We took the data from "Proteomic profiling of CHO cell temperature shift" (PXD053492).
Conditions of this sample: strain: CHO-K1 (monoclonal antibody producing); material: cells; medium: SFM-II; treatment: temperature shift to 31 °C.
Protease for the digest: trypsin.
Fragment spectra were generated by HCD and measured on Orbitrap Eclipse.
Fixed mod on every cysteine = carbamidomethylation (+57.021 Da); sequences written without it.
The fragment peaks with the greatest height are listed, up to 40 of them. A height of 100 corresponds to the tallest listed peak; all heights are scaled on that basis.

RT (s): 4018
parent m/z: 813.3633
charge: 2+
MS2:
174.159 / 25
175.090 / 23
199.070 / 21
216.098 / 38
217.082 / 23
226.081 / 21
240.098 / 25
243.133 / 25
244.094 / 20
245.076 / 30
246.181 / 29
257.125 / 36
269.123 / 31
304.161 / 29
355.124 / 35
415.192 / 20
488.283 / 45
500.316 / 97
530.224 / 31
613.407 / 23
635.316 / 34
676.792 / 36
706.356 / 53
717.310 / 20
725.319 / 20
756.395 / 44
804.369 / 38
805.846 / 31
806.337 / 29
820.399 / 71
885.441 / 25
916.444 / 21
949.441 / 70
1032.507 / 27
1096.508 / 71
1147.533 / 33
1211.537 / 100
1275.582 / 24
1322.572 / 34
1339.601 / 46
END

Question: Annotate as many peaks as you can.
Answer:
216.098  SQ internal
244.094  QD internal
246.181  y2
257.125  QQ internal
269.123  b3-H2O
415.192  b4
488.283  y4
530.224  b5
635.316  y5
706.356  y6
725.319  y12-H2O²⁺
756.395  y7-CH4SO
806.337  b7
820.399  y7
885.441  y8-CH4SO
949.441  y8
1032.507  y9-CH4SO
1096.508  y9
1147.533  y10-CH4SO
1211.537  y10
1322.572  y11-NH3
1339.601  y11

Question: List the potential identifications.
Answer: {"ASQQDFENAM[Oxidation]NQVK": 0.99}

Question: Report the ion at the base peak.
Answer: The peak at m/z 1211.537 is assigned to y10, which represents the last 10 residues (DFENAMNQVK), charge 1+.

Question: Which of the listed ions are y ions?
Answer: y2, y4, y5, y6, y7, y8, y9, y10 and y11.

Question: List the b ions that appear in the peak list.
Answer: b4, b5 and b7.

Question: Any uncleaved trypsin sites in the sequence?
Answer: None present.